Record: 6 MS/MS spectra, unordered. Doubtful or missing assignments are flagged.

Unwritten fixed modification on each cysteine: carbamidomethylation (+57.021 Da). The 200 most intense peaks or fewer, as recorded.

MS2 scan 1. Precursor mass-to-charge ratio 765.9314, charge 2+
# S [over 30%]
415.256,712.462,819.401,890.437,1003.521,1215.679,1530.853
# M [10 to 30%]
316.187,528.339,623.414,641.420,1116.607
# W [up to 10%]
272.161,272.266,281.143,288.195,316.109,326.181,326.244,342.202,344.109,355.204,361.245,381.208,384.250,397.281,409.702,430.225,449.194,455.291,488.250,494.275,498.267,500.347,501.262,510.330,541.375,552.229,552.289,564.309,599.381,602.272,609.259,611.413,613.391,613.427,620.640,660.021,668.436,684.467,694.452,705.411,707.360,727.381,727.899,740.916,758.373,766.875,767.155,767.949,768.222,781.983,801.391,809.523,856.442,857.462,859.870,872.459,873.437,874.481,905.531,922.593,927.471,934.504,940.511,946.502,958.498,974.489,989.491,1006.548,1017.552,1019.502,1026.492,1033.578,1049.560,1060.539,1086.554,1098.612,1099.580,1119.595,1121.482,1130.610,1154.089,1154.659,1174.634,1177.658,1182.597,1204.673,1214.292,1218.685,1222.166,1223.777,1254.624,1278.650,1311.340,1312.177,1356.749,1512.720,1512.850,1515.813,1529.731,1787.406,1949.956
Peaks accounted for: {"288.20": "a2", "316.19": "b2", "326.24": "internal VLL", "397.28": "internal VLLA", "415.26": "b3", "500.35": "a4", "510.33": "b4-H2O", "528.34": "b4", "609.26": "y5", "613.43": "a5", "623.41": "b5-H2O", "641.42": "b5", "684.47": "a6", "694.45": "b6-H2O", "712.46": "b6", "801.39": "y7-H2O", "819.40": "y7", "890.44": "y8", "922.59": "b8", "1003.52": "y9", "1099.58": "y10-NH3", "1116.61": "y10", "1215.68": "y11", "1356.75": "b12", "1530.85": "precursor"}
Hits:
#1 TK(hib)VLLAPLGDDFR	high
Error: +1.9 ppm
Share of listed intensity explained: 82%
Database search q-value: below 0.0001
Organism: Mus musculus

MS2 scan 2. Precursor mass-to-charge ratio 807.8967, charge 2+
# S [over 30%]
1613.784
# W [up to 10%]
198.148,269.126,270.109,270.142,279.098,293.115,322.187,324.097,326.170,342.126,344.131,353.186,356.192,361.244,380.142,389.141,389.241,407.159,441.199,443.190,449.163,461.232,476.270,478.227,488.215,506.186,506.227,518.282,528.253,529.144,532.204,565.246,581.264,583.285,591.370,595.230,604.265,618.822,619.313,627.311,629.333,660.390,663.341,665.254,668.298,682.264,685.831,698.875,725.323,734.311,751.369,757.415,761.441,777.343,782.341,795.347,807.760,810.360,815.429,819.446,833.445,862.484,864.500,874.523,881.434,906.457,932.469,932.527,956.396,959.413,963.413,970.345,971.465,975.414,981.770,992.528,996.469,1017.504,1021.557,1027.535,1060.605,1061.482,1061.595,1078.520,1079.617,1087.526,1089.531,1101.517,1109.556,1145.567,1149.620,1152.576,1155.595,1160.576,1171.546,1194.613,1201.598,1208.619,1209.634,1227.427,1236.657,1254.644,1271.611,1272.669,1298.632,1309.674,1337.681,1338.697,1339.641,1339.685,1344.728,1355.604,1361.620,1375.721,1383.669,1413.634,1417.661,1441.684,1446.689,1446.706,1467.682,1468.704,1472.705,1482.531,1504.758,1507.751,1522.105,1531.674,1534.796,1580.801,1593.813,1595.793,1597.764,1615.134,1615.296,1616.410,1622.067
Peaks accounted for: {"322.19": "y2", "407.16": "b4", "488.22": "b5-H2O", "506.23": "b5", "581.26": "y5", "619.31": "b6", "668.30": "y6", "782.34": "y7", "815.43": "b7-H2O", "833.45": "b7", "996.47": "y8", "1017.50": "b9-NH3", "1109.56": "y9", "1208.62": "y10", "1309.67": "y11"}
Hits:
#1 SMSTVLK(hib)NSDGSFR	low

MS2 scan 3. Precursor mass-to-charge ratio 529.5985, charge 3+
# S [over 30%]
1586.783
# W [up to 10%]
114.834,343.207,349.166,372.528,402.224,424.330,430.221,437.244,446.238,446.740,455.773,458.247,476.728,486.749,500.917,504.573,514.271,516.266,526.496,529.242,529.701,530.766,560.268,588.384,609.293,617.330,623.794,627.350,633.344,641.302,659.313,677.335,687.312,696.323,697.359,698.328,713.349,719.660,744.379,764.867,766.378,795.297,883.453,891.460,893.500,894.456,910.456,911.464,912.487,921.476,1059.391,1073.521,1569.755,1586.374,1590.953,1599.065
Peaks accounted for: {"343.21": "y3", "402.22": "a3", "430.22": "b3", "446.24": "y7^2", "514.27": "y5", "677.34": "y6", "696.32": "b5", "698.33": "b11-NH3^2", "891.46": "y7", "910.46": "b6", "911.46": "b6 13C", "1073.52": "b7", "1586.78": "precursor"}
Hits:
#1 RLCEHK(hib)YGNAPR	low

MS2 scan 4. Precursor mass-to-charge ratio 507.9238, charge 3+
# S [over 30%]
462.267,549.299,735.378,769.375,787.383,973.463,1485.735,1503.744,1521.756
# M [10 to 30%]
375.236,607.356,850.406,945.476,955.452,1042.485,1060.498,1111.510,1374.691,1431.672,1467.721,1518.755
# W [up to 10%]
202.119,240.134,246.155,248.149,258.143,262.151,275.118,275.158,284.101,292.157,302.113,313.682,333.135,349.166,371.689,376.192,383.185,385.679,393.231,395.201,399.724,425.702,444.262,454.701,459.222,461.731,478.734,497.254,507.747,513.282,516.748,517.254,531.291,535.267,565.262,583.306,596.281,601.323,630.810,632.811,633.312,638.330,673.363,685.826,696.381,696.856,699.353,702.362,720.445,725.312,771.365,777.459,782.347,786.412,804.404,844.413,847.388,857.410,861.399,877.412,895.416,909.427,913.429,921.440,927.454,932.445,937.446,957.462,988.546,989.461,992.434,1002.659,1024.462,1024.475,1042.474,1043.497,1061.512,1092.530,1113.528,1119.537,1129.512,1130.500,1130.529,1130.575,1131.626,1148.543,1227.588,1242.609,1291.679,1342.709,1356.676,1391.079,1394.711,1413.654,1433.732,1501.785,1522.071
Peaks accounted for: {"240.13": "b2-H2O", "258.14": "b2", "262.15": "y2", "292.16": "b4-H2O^2", "302.11": "internal DW", "375.24": "y3", "385.68": "b6-NH3^2", "425.70": "y7^2", "444.26": "y4-H2O", "462.27": "y4", "531.29": "y5-H2O", "549.30": "y5", "565.26": "b9-H2O^2", "583.31": "b4-H2O", "601.32": "b4", "630.81": "b10^2", "632.81": "y10^2", "633.31": "y10^2 13C", "696.86": "y11^2", "735.38": "y6", "769.38": "b6-H2O", "787.38": "b6", "850.41": "y7", "921.44": "y8", "955.45": "b7-H2O", "973.46": "b7", "1042.49": "b8-H2O", "1043.50": "b8-H2O 13C", "1060.50": "b8", "1129.51": "b9-H2O", "1130.50": "b9-NH3", "1242.61": "b10-H2O", "1374.69": "y11-H2O", "1521.76": "precursor"}
Hits:
#1 EKEK(hib)ADWSSLSR	moderate
#2 EK(hib)EKADWSSLSR	very low
Organism: Mus musculus

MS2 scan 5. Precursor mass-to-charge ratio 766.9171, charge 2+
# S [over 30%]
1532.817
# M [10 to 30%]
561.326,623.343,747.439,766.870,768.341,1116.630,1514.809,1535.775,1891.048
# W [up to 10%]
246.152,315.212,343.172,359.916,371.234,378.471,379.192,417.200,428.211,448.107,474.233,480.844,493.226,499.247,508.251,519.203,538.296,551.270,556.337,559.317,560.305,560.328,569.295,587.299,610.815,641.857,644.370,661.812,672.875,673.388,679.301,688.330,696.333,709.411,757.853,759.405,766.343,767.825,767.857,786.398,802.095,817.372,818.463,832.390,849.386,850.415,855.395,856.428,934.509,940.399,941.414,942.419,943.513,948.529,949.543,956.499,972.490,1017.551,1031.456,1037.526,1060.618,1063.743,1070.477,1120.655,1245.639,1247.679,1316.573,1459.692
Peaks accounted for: {"246.15": "y2", "417.20": "b4", "428.21": "internal EGIQ", "561.33": "y4", "569.30": "b6-H2O", "587.30": "b6", "623.34": "y11^2", "672.88": "y12^2", "747.44": "y6", "786.40": "b8", "818.46": "y7", "972.49": "b10", "1116.63": "y10", "1532.82": "precursor"}
Hits:
#1 STVEGIQASVK(hib)TAR	moderate

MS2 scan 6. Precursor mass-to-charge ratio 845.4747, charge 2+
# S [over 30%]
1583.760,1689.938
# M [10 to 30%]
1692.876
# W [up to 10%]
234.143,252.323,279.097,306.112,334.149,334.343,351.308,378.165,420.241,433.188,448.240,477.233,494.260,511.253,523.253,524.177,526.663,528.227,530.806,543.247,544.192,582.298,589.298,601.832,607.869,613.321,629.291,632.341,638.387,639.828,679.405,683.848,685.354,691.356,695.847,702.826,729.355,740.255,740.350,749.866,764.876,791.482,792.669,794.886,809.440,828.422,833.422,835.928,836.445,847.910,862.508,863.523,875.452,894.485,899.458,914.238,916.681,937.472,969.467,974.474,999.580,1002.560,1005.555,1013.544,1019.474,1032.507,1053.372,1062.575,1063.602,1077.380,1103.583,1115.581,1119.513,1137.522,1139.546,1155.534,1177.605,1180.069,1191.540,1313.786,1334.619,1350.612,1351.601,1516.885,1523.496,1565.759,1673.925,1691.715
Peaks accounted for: {"279.10": "b2", "378.17": "b3", "477.23": "b4", "691.36": "b5", "791.48": "y7", "828.42": "b6", "899.46": "b7", "999.58": "y9", "1689.94": "precursor"}
Hits:
#1 DYVVK(hib)HALPLVGHR	very low

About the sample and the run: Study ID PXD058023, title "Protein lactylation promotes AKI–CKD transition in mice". The sample material stems from Mus musculus. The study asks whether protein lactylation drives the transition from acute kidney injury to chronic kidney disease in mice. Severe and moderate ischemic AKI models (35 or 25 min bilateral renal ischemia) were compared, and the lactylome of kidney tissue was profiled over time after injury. The peptides come from proteins digested with trypsin. Instrument | timsTOF Pro. Note that fragments of known charge are reported as if singly charged.